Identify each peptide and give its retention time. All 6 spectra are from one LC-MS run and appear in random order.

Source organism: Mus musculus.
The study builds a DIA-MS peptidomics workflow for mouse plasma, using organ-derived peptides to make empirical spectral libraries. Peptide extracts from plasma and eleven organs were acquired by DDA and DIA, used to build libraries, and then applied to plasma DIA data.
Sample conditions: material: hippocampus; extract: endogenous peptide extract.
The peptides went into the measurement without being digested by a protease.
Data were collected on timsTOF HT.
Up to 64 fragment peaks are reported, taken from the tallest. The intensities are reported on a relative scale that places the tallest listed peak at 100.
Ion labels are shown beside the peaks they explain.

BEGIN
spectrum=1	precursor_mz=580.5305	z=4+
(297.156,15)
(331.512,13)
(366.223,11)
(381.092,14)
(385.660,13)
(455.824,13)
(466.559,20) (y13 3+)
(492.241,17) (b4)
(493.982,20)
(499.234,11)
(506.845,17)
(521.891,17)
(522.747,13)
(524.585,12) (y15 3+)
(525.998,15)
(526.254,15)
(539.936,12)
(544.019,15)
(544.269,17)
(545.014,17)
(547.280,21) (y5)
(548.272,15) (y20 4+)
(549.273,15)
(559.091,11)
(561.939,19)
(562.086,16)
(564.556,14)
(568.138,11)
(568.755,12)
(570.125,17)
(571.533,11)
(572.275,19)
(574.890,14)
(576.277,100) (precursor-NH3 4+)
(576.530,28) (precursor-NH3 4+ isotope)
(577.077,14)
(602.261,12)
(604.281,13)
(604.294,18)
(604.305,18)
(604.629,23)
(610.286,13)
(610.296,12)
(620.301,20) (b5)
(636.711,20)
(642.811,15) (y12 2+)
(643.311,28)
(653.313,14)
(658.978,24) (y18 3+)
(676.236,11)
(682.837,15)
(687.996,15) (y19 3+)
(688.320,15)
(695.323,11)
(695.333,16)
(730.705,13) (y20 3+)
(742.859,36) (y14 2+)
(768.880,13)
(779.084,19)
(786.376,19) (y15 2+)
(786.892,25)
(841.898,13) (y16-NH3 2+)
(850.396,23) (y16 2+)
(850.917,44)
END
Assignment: [+42.0106]-SKSFQQSSLGRDSQGHGRDLS
Estimated probability: 0.99
Recorded at 11.6 min

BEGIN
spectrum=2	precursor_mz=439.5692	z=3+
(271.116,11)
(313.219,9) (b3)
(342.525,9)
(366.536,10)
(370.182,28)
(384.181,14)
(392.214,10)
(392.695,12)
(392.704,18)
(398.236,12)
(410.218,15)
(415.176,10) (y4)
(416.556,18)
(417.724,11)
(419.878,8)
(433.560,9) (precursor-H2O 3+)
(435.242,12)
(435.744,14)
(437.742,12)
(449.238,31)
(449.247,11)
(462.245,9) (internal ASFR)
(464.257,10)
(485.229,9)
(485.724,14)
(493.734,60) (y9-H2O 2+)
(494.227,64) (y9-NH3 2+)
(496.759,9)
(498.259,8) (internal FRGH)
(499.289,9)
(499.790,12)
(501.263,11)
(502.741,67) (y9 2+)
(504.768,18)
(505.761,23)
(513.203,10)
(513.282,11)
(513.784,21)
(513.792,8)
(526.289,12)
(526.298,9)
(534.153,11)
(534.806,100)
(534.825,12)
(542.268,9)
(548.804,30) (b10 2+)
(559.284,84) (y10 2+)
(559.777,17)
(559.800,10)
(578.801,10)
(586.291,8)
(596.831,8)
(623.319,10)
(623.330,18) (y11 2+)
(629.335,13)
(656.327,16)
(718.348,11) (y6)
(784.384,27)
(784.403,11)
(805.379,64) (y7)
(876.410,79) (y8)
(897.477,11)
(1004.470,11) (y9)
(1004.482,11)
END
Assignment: AKIQASFRGHMA
Estimated probability: 0.99
Recorded at 10.7 min

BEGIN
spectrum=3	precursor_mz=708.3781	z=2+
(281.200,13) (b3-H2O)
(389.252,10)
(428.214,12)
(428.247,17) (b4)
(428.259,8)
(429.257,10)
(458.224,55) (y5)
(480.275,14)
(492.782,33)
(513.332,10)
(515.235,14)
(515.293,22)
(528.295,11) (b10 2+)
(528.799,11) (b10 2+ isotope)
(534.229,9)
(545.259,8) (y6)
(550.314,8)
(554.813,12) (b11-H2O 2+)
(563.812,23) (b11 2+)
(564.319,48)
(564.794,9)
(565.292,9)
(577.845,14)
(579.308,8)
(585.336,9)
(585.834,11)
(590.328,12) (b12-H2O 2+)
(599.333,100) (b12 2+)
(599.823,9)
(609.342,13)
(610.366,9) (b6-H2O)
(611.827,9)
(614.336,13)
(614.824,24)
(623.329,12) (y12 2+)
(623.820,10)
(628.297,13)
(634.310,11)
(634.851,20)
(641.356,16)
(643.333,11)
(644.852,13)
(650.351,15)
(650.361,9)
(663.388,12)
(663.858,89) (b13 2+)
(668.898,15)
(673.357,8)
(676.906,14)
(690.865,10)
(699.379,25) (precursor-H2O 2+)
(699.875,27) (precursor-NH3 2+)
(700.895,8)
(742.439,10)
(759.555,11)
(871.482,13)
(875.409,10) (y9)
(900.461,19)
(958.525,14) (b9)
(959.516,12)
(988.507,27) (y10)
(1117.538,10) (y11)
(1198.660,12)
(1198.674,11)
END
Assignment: GIKELSRSSPAAEA
Estimated probability: 0.99
Recorded at 11.8 min

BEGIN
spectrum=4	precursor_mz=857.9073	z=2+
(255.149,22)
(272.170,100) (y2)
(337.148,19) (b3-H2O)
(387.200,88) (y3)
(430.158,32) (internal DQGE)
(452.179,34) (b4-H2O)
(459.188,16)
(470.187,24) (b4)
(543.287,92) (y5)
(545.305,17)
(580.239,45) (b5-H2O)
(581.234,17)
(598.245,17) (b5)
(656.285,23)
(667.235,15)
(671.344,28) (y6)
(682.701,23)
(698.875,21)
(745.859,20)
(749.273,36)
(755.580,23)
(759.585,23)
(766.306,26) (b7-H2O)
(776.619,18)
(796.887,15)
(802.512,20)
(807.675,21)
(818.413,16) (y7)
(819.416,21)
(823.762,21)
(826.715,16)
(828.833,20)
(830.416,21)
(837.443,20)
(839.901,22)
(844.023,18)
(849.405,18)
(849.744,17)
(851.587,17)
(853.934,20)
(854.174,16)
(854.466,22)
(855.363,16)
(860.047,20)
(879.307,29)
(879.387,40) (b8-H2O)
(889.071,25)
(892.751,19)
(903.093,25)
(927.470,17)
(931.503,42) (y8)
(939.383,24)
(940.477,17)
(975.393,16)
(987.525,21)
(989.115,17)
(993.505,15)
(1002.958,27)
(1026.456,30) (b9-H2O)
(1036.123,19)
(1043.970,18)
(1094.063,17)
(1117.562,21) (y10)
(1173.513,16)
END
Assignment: EPQDQGELFQGVDPR
Estimated probability: 0.99
Recorded at 24.9 min

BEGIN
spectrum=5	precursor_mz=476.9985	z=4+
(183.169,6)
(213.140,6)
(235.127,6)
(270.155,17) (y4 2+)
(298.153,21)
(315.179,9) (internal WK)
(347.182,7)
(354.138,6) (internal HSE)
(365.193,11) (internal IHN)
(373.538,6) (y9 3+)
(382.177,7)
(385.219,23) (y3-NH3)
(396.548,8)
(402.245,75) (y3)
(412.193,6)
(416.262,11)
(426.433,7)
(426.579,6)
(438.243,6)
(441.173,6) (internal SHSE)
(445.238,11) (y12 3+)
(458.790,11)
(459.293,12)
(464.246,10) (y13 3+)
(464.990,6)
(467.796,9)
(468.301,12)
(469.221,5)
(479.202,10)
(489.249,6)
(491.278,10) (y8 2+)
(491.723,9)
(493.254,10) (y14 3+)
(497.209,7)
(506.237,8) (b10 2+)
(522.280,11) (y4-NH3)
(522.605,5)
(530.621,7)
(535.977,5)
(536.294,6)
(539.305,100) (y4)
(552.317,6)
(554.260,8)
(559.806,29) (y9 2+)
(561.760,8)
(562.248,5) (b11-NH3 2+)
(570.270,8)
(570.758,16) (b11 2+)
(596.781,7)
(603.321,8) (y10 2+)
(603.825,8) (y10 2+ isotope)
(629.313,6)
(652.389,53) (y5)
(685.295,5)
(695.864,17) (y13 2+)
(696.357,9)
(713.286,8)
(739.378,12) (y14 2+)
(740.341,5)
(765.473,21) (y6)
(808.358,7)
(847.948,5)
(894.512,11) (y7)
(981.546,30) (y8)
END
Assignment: [+42.0106]-AWKSGGASHSELIHNLR
Estimated probability: 0.99
Recorded at 19.6 min

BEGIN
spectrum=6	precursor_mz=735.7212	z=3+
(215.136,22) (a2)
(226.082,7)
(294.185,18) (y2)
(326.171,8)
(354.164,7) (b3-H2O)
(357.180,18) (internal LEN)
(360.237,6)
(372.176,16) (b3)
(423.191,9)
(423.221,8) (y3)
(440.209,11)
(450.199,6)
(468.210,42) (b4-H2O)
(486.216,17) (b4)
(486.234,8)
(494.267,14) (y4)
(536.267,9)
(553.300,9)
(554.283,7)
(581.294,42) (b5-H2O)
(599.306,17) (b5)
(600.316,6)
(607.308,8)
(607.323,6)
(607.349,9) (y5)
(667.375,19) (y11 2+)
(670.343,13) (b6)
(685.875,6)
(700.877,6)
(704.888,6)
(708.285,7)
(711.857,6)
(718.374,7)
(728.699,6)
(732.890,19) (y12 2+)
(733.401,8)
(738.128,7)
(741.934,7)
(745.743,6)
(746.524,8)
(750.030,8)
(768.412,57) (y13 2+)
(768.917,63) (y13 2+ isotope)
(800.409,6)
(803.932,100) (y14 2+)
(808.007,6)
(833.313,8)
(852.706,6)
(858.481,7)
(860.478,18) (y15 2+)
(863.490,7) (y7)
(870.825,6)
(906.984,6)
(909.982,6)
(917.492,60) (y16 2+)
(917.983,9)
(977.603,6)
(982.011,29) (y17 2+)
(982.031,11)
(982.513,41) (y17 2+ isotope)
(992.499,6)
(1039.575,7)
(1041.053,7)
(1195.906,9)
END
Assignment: ELENLAAMDLELQKIAEKF
Estimated probability: 0.99
Recorded at 53.3 min